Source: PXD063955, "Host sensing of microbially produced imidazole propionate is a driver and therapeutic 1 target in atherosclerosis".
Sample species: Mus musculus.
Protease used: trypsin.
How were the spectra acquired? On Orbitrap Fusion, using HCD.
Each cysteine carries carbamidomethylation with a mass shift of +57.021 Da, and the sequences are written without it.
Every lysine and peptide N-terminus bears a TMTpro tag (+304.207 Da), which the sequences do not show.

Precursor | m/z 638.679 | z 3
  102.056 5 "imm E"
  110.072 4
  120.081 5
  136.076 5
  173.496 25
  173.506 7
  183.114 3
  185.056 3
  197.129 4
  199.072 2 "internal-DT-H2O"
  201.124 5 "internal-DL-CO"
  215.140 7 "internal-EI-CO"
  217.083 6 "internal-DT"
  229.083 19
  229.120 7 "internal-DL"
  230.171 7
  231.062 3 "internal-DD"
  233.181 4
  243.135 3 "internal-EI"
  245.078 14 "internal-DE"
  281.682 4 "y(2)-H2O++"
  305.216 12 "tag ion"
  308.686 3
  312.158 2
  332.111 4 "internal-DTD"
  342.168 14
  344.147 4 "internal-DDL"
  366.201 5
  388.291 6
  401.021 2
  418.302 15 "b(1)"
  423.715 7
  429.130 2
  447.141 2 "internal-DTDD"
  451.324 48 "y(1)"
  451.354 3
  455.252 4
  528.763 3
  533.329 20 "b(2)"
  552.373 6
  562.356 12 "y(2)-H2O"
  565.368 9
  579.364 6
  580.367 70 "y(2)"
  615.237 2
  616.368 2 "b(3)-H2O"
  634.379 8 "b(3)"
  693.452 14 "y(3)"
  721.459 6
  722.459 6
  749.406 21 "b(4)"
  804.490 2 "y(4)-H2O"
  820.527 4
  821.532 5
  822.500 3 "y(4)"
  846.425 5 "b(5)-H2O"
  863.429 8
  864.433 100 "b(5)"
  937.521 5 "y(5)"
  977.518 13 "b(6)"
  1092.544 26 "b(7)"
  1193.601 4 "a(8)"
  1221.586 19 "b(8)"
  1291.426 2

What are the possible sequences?
LDTDDLDEIEK
Confidence: very strong, 99%
Next best: -

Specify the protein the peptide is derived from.
ATP-dependent RNA helicase DDX19A (Ddx19a, Q61655), residues 465 to 475 (shared; other genes: 1).

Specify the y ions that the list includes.
y1, y2, y3, y4 and y5.

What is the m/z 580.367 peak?
You are looking at y(2) at m/z 580.367, which corresponds to the last 2 residues (EK), charge 1+.